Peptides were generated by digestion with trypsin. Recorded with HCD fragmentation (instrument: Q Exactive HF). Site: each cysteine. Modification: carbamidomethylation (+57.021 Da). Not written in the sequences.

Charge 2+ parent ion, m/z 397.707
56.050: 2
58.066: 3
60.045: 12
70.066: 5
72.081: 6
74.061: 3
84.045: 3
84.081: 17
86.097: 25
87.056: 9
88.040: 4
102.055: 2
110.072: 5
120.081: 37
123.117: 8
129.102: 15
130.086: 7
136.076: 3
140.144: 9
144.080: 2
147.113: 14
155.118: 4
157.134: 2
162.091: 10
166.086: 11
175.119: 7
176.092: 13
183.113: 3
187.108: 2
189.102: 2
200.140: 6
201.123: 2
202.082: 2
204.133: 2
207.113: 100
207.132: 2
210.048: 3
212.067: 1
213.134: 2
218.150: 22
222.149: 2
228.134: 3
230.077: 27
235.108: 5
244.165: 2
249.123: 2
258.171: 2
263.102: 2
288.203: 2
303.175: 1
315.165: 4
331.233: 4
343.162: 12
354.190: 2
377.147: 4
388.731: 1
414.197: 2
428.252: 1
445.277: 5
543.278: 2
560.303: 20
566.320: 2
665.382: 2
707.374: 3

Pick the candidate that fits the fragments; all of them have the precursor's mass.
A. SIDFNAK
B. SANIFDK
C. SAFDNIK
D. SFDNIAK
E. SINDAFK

D: SFDNIAK.

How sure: 99%
Fragment ions:
a2	207.113
Imm-F	120.081
internal DN	230.077
Imm-L/I	86.097
y2	218.150
y5	560.303
Imm-K-NH3	84.081
y1-H2O	129.102
y1	147.113
internal DNI	343.162
a1	60.045
Imm-N	87.056
y1-NH3	130.086
y2-H2O	200.140
b2	235.108
y4	445.277
Imm-D	88.040
internal FDN	377.147
y3	331.233
y6	707.374
internal NI	228.134
y2-NH3	201.123
y5-NH3	543.278
internal FD	263.102
internal DNIA	414.197
y6(2+)	354.190
internal DN-CO	202.082
y4-NH3	428.252